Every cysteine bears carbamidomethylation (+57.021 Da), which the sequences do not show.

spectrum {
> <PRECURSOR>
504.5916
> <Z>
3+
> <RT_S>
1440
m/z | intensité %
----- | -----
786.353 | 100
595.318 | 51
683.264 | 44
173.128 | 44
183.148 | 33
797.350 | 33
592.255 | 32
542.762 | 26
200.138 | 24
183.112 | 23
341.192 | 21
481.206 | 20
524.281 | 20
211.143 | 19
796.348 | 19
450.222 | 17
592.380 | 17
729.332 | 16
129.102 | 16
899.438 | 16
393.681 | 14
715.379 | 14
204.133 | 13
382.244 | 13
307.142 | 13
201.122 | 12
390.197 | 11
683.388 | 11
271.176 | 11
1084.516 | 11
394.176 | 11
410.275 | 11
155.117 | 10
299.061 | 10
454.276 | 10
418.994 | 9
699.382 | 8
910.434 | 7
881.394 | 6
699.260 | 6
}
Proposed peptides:
  QVTVGGAIGCDIHGK, probability 99%
Mods: only the fixed ones; Elemental formula: C63H106N20O21S; Bond coverage: 7 of 14; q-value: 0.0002; Protein: Decaprenylphosphoryl-beta-D-ribose oxidase (dprE1, A0R607); Residues: 119-133; Observed mass: 1510.753 Da; Stretches of unproven order: Q1-V4, G5-A7, C10-D11, G14-K15
Annotated peaks: y1-H2O (129.10), internal VT-CO (173.13), internal VT-H2O (183.11), a2 (200.14), internal VT (201.12), y2 (204.13), y3 (341.19), y7(2+) (393.68), y8(2+) (450.22), y4 (454.28), b6-H2O (524.28), y11(2+) (542.76), b7-H2O (595.32), y6 (729.33), y7 (786.35), y8 (899.44), y11 (1084.52)

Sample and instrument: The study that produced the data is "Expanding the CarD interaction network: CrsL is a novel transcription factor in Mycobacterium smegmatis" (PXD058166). Derived from Mycolicibacterium smegmatis. Peptides were produced with trypsin as the protease. Spectra were recorded on Orbitrap Fusion Lumos using HCD fragmentation.